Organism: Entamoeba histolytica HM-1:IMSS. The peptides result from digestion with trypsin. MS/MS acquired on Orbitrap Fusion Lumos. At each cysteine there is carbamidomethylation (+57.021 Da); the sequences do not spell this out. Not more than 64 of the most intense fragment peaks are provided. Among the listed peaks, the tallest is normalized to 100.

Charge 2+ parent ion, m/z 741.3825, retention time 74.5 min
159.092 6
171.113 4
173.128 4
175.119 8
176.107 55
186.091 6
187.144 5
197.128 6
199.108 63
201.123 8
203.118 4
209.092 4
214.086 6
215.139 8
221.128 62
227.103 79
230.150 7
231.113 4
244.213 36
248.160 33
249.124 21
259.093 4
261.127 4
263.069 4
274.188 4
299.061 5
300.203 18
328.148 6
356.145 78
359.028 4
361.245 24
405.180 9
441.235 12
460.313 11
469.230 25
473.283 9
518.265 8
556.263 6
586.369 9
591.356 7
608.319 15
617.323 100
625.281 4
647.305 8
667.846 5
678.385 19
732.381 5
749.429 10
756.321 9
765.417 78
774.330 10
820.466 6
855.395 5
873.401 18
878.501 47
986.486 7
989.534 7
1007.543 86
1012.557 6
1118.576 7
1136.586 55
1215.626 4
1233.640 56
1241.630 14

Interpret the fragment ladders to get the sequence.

Precursor m/z 741.3825, charge 2+, neutral mass 1480.750 Da.

The y ions, taken from the C-terminus, build up from water plus a proton (19.018):
y2 248.160: +229.142 = a gap that could be K + T
y3 361.245: +113.085 = L/I
y4 460.313: +99.068 = V
y5 591.356: +131.043 = M
y6 678.385: +87.029 = S
y7 765.417: +87.032 = S
y8 878.501: +113.084 = L/I
y9 1007.543: +129.042 = E
y10 1136.586: +129.043 = E
y11 1233.640: +97.054 = P
Final y -> MH+: 248.12 = a gap that could be F + T

Reading, N- to C-terminus: <gap 248.12>PEELSSMVL<gap 229.142> (unresolved stretches are given as masses). Read L as L or I.

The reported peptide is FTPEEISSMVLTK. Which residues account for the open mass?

The gap of 248.12 is FT, calculated 248.116.
The gap of 229.142 is TK, calculated 229.143.
Its calculated mass is 1480.748 Da, and the precursor gives 1480.750.

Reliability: near certain
What each peak is: y11^2 at 617.323 | y9 at 1007.543 | PE internal at 227.103 | y7 at 765.417 | PEE internal at 356.145 | TP internal at 199.108 | a2 at 221.128 | y11 at 1233.640 | y10 at 1136.586 | y8 at 878.501 | y2 at 248.160 | PEEI internal at 469.230 | y3 at 361.245 | b2 at 249.124 | y6 at 678.385 | b8-H2O at 873.401 | y11-H2O^2 at 608.319 | y4 at 460.313 | SSMV internal at 405.180 | LT internal at 215.139 | IS internal at 201.123 | y2-H2O at 230.150 | y9-H2O at 989.534 | y10-H2O at 1118.576 | y5 at 591.356 | TPE internal at 328.148 | PEEIS internal at 556.263 | LT-H2O internal at 197.128 | y12^2 at 667.846 | precursor-H2O^2 at 732.381 | LT-CO internal at 187.144 | TP-CO internal at 171.113 | IS-CO internal at 173.128 | b2-H2O at 231.113 | y11-H2O at 1215.626 | PE-H2O internal at 209.092 | EE internal at 259.093